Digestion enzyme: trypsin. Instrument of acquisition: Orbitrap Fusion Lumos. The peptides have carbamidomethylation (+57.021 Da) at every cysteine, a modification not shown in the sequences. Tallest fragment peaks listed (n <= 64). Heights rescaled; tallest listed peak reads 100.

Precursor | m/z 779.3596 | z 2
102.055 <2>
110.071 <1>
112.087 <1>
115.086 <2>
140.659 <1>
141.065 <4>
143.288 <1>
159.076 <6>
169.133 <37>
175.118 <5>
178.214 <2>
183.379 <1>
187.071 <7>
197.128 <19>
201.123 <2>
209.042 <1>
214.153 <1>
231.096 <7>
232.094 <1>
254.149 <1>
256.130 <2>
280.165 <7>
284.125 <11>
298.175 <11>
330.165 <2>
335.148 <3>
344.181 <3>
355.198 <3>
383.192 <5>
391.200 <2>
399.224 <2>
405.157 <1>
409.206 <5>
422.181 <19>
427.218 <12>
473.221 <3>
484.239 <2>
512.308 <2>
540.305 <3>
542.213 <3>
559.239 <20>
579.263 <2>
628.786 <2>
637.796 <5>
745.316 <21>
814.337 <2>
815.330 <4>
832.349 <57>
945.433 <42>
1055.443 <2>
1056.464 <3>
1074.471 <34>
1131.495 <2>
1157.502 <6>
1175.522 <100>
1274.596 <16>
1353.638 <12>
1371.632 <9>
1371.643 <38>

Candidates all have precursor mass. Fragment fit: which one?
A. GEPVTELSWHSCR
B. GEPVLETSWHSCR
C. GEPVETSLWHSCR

A - GEPVTELSWHSCR. Compare the matched b and y ions: 17 for A, 13 for B and 14 for C.

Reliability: 0.99
Identified fragments: 102.055: E immonium | 110.071: H immonium | 112.087: R-NH3 immonium | 159.076: a2 | 169.133: internal PV-CO | 175.118: y1 | 187.071: b2 | 197.128: internal PV | 201.123: internal VT | 231.096: internal TE | 256.130: a3 | 280.165: internal PVT-H2O | 284.125: b3 | 298.175: internal PVT | 330.165: internal VTE | 335.148: y2 | 344.181: internal TEL | 355.198: a4 | 383.192: b4 | 405.157: y3-NH3 | 422.181: y3 | 427.218: internal EPVT | 473.221: y7²⁺ | 484.239: b5 | 540.305: internal PVTEL | 542.213: y4-NH3 | 559.239: y4 | 579.263: y9-H2O²⁺ | 637.796: y10²⁺ | 745.316: y5 | 814.337: y6-H2O | 815.330: y6-NH3 | 832.349: y6 | 945.433: y7 | 1056.464: y8-H2O | 1074.471: y8 | 1157.502: y9-H2O | 1175.522: y9 | 1274.596: y10 | 1353.638: y11-H2O | 1371.643: y11